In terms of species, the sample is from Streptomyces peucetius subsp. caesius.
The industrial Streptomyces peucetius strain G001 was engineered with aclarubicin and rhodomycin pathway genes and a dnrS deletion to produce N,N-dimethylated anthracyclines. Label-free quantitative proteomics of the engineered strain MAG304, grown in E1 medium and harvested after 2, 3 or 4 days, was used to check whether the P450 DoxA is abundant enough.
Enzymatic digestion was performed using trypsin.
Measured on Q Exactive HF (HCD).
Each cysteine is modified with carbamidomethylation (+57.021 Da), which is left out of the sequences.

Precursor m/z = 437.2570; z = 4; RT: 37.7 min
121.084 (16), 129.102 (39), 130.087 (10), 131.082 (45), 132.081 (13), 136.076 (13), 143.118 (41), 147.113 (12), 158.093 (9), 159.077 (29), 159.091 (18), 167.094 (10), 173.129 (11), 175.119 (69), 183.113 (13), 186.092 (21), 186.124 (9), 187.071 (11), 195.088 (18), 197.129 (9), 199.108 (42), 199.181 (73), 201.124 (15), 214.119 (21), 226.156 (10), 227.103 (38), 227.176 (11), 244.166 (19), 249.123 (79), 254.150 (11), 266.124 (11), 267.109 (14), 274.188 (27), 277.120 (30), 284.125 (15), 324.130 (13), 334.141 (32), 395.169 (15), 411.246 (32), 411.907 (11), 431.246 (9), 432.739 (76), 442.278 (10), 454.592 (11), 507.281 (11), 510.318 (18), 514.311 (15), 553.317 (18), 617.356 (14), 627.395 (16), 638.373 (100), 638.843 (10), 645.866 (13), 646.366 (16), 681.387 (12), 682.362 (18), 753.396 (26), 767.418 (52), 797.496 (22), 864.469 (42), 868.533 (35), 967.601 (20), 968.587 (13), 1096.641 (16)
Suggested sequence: LLSAAGHEVAGIIRNPK
Posterior probability: 0.99
Calculated mass: 1744.9948 Da
Intensity explained: 28%
Bonds covered: 12 of 16
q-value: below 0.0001
Neutral mass: 1744.999 Da
Ion assignments: y1-H2O (129.102) | y1-NH3 (130.087) | y1 (147.113) | a2 (199.181) | y2-H2O (226.156) | b2 (227.176) | y2 (244.166) | internal AGH (266.124) | internal GHE (324.130) | internal AGHE (395.169) | y11 3+ (411.907) | y13 3+ (454.592) | y15 3+ (507.281) | y4 (514.311) | y11 2+ (617.356) | y5 (627.395) | y12 2+ (645.866) | y12 2+ M+1 (646.366) | y13 2+ (681.387) | y7 (797.496) | y8 (868.533) | y9 (967.601) | y10 (1096.641)
Probable second peptide in the scan: FEGLPEGAVHVR (3+), giving y1 (175.119) | y2 (274.188) | b2 (277.120) | b3 (334.141) | y3 (411.246) | y4 (510.318) | y6 (638.373) | y7 (767.418) | y8 (864.469)